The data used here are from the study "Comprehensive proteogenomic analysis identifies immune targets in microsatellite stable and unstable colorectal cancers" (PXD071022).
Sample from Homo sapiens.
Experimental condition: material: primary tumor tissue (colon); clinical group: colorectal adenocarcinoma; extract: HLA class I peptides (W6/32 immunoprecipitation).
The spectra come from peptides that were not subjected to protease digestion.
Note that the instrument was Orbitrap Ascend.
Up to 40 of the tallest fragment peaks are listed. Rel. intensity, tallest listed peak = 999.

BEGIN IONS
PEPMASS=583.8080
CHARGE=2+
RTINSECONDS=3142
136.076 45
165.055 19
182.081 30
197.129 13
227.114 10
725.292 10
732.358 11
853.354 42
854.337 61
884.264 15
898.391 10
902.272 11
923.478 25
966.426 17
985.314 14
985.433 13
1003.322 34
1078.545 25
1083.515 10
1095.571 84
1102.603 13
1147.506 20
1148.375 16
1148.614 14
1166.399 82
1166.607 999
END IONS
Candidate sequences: {"SRYWRITNA": "60%"}
Peaks accounted for: 136.076 (Imm-Y), 227.114 (b2-NH3), 732.358 (b5-NH3), 923.478 (y7), 1166.607 (parent)